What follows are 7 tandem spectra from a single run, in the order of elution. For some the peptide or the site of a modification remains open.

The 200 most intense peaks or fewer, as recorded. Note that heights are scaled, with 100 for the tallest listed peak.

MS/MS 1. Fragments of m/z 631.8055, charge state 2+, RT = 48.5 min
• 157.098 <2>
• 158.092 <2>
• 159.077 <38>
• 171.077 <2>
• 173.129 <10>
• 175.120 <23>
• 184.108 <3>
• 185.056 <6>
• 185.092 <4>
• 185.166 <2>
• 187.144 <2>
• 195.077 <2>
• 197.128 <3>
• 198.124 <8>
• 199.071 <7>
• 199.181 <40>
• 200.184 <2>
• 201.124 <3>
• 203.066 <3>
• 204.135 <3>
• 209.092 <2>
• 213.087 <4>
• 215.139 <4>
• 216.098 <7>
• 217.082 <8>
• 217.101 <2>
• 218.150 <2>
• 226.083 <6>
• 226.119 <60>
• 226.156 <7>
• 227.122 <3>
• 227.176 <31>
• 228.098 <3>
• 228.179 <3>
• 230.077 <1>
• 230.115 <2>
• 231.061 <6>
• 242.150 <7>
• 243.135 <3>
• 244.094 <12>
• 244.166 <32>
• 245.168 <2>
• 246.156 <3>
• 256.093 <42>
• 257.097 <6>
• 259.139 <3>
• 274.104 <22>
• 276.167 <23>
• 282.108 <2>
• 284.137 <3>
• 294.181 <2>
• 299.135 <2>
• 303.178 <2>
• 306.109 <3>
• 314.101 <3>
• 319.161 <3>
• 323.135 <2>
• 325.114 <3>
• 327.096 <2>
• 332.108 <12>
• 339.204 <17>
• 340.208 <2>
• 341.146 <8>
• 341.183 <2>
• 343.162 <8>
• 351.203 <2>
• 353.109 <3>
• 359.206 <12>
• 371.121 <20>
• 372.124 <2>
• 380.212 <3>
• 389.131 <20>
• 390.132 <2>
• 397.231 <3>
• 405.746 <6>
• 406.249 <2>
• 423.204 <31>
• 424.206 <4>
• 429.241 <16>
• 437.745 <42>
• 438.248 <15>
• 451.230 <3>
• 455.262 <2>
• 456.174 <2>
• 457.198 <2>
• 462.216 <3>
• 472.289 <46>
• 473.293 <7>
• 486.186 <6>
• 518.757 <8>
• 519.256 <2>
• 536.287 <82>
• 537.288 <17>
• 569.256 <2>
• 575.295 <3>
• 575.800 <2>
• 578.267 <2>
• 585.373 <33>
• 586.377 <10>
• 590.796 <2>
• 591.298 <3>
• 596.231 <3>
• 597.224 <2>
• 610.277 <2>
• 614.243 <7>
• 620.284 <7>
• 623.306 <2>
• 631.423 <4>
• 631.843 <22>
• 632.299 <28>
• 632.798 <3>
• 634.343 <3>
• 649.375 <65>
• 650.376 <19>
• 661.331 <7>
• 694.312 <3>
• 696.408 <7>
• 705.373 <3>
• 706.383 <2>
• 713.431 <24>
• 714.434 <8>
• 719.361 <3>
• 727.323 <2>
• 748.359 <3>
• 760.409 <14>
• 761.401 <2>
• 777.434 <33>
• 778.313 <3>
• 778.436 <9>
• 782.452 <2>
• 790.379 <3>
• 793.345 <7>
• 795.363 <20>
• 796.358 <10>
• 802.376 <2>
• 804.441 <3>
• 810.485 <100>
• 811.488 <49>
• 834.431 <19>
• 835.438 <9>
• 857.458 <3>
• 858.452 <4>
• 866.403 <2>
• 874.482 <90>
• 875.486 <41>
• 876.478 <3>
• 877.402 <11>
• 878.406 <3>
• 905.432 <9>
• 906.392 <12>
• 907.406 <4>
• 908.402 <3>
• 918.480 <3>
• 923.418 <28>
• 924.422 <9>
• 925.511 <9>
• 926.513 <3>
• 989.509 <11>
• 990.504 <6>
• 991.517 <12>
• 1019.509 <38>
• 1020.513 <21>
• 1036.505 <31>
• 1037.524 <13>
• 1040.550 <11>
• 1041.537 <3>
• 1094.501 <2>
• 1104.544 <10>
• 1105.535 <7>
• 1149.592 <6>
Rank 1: no reliable match

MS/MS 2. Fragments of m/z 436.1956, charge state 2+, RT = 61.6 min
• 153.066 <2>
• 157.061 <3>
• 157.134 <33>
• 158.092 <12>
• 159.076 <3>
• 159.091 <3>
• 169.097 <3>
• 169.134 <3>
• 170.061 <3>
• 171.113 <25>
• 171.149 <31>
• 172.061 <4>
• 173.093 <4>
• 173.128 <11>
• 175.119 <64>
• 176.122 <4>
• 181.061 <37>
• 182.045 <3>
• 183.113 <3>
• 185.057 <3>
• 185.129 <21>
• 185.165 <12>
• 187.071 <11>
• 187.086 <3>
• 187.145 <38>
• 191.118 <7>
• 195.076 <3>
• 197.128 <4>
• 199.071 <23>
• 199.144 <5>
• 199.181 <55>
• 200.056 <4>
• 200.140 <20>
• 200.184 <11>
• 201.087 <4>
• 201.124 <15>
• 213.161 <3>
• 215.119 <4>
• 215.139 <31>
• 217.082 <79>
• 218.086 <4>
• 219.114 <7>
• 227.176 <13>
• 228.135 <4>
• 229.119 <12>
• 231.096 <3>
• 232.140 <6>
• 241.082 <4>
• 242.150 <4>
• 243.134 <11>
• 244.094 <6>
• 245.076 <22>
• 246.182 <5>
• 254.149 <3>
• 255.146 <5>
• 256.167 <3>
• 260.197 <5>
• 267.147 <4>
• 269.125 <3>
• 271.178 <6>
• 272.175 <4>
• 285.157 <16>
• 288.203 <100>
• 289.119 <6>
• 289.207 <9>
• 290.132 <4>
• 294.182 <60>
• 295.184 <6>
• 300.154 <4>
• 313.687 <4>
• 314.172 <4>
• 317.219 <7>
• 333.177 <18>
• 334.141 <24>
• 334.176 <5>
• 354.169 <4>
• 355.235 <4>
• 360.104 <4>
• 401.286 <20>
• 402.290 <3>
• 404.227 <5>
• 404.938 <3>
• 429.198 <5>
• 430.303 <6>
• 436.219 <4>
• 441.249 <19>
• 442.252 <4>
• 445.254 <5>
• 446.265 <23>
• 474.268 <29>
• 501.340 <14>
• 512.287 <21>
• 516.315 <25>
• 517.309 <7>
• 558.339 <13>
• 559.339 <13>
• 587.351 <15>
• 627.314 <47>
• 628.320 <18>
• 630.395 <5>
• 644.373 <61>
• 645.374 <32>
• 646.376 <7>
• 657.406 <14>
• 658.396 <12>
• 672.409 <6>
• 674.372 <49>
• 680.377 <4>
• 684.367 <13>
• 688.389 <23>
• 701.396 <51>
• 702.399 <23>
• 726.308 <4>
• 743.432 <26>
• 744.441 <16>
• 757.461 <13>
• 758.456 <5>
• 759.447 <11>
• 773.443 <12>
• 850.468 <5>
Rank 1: no reliable match

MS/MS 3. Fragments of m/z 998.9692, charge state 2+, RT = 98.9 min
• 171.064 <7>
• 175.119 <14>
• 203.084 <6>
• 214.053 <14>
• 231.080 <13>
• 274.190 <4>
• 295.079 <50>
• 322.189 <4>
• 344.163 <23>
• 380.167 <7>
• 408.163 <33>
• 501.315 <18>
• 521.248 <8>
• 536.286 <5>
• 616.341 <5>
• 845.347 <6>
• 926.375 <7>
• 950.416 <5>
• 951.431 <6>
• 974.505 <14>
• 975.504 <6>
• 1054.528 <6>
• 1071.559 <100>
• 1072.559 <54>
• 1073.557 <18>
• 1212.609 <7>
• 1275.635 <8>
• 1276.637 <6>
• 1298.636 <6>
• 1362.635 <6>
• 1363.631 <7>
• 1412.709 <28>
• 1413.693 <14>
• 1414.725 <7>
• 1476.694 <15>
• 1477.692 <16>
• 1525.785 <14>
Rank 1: MM[+31.9898]ILNSGM[+15.9949]PPFNDINVR (confidence 50%); M[+31.9898]MILNSGM[+15.9949]PPFNDINVR (confidence 40%)
The site of the modification is ambiguous.
Annotated peaks (top candidate): 175.12: y1 | 274.19: y2 | 501.32: y4 | 616.34: y5 | 974.51: y8 | 1071.56: y9 | 536.29: y9++ | 1275.64: y11 | 1362.64: y12 | 1476.69: y13 | 295.08: b2 | 408.16: b3 | 521.25: b4 | 926.38: b8 | 1054.53: y9-NH3 | 1525.79: y14-CH4SO | 380.17: a3 | 975.50: y8 M+1 | 1072.56: y9 M+1 | 1073.56: y9 M+2 | 1276.64: y11 M+1 | 1363.63: y12 M+1 | 1477.69: y13 M+1

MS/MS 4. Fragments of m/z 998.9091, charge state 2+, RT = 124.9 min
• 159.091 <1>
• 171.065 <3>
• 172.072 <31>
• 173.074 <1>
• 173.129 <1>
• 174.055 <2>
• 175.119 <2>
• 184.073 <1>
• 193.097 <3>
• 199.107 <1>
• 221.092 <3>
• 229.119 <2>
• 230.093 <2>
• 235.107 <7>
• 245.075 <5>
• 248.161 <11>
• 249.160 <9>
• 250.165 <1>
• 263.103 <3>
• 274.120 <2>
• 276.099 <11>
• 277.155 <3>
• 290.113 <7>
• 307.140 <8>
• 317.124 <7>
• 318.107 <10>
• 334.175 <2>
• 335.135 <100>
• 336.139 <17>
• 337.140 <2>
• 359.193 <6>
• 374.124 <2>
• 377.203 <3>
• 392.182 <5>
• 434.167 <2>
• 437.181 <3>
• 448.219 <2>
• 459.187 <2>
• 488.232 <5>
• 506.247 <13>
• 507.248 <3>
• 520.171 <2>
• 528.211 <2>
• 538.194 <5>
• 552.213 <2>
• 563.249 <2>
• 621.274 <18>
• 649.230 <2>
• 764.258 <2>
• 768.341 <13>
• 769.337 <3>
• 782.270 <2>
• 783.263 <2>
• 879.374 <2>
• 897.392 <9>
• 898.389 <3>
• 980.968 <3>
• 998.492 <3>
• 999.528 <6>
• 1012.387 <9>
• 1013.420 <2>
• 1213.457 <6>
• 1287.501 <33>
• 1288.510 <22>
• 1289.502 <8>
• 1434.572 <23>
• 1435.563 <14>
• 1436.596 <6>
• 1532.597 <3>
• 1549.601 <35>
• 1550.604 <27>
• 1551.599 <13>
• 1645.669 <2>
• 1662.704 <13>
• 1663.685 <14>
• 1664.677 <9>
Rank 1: NGYIDFGW[+31.9898]DEFDEETK (confidence 85%); something else (confidence 15%)
Annotated peaks: 248.16: y2 | 377.20: y3 | 506.25: y4 | 621.27: y5 | 768.34: y6 | 897.39: y7 | 1287.50: y10 | 1434.57: y11 | 1549.60: y12 | 172.07: b2 | 335.14: b3 | 448.22: b4 | 563.25: b5 | 359.19: y3-H2O | 488.23: y4-H2O | 879.37: y7-H2O | 1213.46: y9-NH3 | 1645.67: y13-NH3 | 317.12: b3-H2O | 318.11: b3-NH3 | 307.14: a3 | 193.10: int(GY-CO) | 221.09: int(GY) | 229.12: int(ID) | 235.11: int(DF-CO) | 245.08: int(DE) | 249.16: int(YI-CO) | 263.10: int(DF) | 276.10: int(GW[+31.9898]) | 277.16: int(YI) | 334.18: int(GYI) | 392.18: int(YID) | 520.17: int(GW[+31.9898]DE) | 538.19: int(DFGW[+31.9898]) | 159.09: imm W | 173.07: b2 M+1 | 250.17: int(YI-CO) M+1 | 336.14: b3 M+1 | 337.14: b3 M+2 | 507.25: y4 M+1 | 898.39: y7 M+1 | 1288.51: y10 M+1 | 1435.56: y11 M+1 | 1550.60: y12 M+1 | 1551.60: y12 M+2

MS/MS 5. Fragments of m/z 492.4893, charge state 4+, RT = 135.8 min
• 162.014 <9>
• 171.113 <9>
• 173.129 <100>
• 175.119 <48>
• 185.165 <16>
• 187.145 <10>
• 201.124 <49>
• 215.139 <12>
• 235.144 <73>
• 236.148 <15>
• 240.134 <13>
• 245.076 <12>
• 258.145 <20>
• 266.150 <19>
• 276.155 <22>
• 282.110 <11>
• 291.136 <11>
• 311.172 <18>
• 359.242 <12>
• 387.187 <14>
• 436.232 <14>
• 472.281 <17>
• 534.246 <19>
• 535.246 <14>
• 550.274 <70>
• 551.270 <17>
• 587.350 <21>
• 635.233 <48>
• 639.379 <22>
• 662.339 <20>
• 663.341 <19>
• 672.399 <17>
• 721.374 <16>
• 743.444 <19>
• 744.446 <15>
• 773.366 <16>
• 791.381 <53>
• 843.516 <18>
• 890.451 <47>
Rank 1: M[+15.9949]DKDELQSLVEKEEEK picked at isotope +1 (confidence 90%)
Annotated peaks: 276.16: y2 | 534.25: y4 | 662.34: y5 | 791.38: y6 | 890.45: y7 | 635.23: b5 | 258.15: y2-H2O | 387.19: y3-H2O | 773.37: y6-H2O | 535.25: y4 M+1 | 663.34: y5 M+1

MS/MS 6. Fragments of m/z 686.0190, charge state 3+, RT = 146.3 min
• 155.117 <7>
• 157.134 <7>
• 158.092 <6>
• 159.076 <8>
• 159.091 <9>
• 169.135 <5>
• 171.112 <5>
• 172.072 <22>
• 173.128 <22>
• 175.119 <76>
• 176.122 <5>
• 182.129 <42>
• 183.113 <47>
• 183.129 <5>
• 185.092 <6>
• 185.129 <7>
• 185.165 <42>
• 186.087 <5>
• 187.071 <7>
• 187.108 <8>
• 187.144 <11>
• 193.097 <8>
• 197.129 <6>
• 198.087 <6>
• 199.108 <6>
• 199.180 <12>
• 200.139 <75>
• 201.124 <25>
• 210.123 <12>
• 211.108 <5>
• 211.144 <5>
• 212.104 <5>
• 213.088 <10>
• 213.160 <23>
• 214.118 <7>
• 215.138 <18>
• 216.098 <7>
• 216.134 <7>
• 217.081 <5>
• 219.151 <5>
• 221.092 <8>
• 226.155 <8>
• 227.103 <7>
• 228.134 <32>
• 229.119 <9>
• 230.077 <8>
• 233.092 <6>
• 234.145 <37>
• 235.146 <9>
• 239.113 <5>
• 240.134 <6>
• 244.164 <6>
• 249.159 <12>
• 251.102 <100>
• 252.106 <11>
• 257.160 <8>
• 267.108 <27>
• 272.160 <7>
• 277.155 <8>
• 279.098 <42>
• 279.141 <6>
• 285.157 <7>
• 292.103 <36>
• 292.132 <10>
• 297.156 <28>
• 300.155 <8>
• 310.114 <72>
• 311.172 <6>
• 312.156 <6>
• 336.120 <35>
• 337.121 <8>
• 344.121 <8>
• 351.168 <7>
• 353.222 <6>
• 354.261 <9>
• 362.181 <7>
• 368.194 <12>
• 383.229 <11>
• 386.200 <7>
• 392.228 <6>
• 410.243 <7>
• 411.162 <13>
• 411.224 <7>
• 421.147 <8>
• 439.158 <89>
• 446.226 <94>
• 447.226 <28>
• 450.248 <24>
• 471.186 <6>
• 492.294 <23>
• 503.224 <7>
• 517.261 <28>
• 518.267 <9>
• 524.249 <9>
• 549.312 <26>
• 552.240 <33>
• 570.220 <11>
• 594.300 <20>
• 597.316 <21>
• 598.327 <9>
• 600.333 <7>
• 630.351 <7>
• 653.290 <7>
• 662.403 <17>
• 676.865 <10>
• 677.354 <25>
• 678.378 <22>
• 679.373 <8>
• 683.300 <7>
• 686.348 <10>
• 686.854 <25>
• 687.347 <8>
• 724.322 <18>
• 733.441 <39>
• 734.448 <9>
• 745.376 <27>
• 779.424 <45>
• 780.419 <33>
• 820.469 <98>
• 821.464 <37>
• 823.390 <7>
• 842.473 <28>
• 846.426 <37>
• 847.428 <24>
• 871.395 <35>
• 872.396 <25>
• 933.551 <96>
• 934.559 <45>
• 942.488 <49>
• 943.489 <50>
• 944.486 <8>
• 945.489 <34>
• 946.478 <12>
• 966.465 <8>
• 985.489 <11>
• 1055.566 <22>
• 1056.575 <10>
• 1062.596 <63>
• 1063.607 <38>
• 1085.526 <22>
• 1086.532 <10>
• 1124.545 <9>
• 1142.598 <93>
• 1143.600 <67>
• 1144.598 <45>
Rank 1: DYGYAIVNTLVTDLAPDSK picked at isotope +1 (confidence 95%)
Annotated peaks: 234.15: y2 | 446.23: y4 | 517.26: y5 | 630.35: y6 | 745.38: y7 | 846.43: y8 | 945.49: y9 | 279.10: b2 | 336.12: b3 | 570.22: b5 | 683.30: b6 | 216.13: y2-H2O | 1142.60: y11-NH3 | 251.10: a2 | 292.13: int(GYA) | 300.16: int(DLA) | 252.11: a2 M+1 | 337.12: b3 M+1 | 447.23: y4 M+1 | 518.27: y5 M+1 | 847.43: y8 M+1 | 1143.60: y11-NH3 M+1 | 1144.60: y11-NH3 M+2

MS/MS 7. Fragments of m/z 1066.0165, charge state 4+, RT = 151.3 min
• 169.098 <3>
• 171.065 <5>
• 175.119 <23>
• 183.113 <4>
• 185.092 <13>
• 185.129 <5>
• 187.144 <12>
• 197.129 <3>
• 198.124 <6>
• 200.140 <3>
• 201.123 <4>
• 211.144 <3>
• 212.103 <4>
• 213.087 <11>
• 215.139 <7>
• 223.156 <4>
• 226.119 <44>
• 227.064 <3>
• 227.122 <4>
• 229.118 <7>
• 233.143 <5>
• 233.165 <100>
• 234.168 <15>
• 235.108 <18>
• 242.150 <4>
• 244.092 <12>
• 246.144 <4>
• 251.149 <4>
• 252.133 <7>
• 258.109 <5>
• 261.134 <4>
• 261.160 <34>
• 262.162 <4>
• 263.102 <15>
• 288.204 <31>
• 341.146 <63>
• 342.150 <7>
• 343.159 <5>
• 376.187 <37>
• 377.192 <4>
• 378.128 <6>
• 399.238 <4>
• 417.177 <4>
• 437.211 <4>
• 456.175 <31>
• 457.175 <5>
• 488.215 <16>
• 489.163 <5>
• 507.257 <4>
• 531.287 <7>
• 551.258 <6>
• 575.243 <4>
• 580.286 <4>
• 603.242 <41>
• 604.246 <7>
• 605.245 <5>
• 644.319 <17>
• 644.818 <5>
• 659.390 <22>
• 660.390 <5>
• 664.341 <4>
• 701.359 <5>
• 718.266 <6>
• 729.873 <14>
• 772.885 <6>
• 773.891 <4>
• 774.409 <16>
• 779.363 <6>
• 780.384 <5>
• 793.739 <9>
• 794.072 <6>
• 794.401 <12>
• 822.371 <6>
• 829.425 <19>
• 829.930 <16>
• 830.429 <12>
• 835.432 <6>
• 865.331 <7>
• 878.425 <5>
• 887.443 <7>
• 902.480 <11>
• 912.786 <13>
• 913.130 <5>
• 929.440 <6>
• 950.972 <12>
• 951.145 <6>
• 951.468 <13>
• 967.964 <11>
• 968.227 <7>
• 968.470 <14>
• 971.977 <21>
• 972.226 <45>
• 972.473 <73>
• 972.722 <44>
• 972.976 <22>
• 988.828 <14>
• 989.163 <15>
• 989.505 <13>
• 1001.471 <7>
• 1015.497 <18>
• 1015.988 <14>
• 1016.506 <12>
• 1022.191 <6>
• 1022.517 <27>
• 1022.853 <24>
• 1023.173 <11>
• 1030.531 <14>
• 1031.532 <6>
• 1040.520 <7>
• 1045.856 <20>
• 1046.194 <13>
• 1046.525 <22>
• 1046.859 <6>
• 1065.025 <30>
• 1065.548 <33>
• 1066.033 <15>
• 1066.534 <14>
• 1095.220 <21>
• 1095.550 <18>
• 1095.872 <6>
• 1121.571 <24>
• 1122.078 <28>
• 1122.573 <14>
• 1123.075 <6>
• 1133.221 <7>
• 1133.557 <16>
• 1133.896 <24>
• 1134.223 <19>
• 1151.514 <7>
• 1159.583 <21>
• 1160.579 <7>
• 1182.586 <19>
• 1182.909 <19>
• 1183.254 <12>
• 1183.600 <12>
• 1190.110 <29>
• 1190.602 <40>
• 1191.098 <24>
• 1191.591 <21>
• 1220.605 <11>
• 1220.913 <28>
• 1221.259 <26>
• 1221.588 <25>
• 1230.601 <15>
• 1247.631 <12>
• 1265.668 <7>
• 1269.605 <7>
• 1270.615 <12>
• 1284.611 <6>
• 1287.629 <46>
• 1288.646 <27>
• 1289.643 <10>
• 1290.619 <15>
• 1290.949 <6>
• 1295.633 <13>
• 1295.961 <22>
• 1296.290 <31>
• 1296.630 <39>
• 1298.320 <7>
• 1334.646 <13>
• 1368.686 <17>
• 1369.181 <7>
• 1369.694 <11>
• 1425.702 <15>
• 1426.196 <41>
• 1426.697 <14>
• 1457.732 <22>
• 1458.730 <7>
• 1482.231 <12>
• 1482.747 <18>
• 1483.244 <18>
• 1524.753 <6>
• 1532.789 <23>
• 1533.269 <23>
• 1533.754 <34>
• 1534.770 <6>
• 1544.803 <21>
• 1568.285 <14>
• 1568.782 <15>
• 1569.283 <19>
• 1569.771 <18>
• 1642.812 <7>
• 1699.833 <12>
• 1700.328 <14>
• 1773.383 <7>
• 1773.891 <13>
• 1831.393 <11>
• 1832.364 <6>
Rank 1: FIDPQDFDFATLDENIHLVEQDLSGLGAEQQDKNELR picked at isotope +1 (confidence 90%); FIDPQDFDFATLDEN[+0.9840]IHLVEQDLSGLGAEQQDKNELR (confidence 5%)
The 1 Da shift has two readings: isotope or deamidation.
Annotated peaks (top candidate): 175.12: y1 | 288.20: y2 | 531.29: y4 | 659.39: y5 | 774.41: y6 | 902.48: y7 | 1030.53: y8 | 1159.58: y9 | 580.29: y9++ | 1230.60: y10 | 1287.63: y11 | 644.32: y11++ | 1457.73: y13 | 772.89: y14++ | 829.43: y15++ | 950.97: y17++ | 1015.50: y18++ | 1121.57: y20++ | 1190.11: y21++ | 793.74: y21+++ | 1425.70: y25++ | 1482.23: y26++ | 1532.79: y27++ | 1022.19: y27+++ | 1568.29: y28++ | 1045.86: y28+++ | 1133.22: y30+++ | 1220.61: y32+++ | 1295.63: y34+++ | 971.98: y34++++ | 261.16: b2 | 376.19: b3 | 399.24: y3-H2O | 507.26: y8-NH3++ | 1269.61: y11-H2O | 1270.62: y11-NH3 | 878.43: y16-NH3++ | 233.17: a2 | 183.11: int(LS-H2O) | 185.09: int(DP-CO) | 187.14: int(TL-CO) | 197.13: int(TL-H2O) | 198.12: int(PQ-CO) | 201.12: int(LS) | 213.09: int(DP) | 215.14: int(TL) | 223.16: int(IH-CO) | 226.12: int(PQ) | 229.12: int(ID) | 235.11: int(DF-CO) | 242.15: int(LGA) | 244.09: int(QD) | 251.15: int(IH) | 258.11: int(EQ) | 263.10: int(DF) | 341.15: int(DPQ) | 378.13: int(DFD) | 456.18: int(DPQD) | 488.22: int(PQDF) | 603.24: int(PQDFD) | 227.12: int(PQ) M+1 | 234.17: a2 M+1 | 262.16: b2 M+1 | 342.15: int(DPQ) M+1 | 377.19: b3 M+1 | 457.18: int(DPQD) M+1 | 604.25: int(PQDFD) M+1 | 605.25: int(PQDFD) M+2 | 644.82: y11++ M+1 | 660.39: y5 M+1 | 794.07: y21+++ M+1 | 794.40: y21+++ M+2 | 829.93: y15++ M+1 | 830.43: y15++ M+2 | 951.47: y17++ M+1 | 972.23: y34++++ M+1 | 972.47: y34++++ M+2 | 972.72: y34++++ M+3 | 1022.52: y27+++ M+1 | 1022.85: y27+++ M+2 | 1031.53: y8 M+1 | 1046.19: y28+++ M+1 | 1046.53: y28+++ M+2 | 1046.86: y28+++ M+3 | 1122.08: y20++ M+1 | 1122.57: y20++ M+2 | 1123.08: y20++ M+3 | 1133.56: y30+++ M+1 | 1133.90: y30+++ M+2 | 1134.22: y30+++ M+3 | 1160.58: y9 M+1 | 1190.60: y21++ M+1 | 1191.10: y21++ M+2 | 1191.59: y21++ M+3 | 1295.96: y34+++ M+1 | 1296.29: y34+++ M+2 | 1296.63: y34+++ M+3 | 1426.20: y25++ M+1 | 1426.70: y25++ M+2 | 1458.73: y13 M+1 | 1568.78: y28++ M+1 | 1569.28: y28++ M+2

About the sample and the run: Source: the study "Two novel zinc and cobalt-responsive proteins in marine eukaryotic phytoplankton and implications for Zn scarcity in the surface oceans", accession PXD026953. The study asks how marine diatoms respond at the proteome level to scarce zinc and cobalt, and identifies two Zn/Co responsive proteins (ZCRP-A and ZCRP-B). In this dataset, Thalassiosira pseudonana cultures grown with added zinc (no cobalt) or with a range of added cobalt (no zinc) were analysed by label-free global proteomics. The sample was digested using trypsin. Instrument: Q Exactive.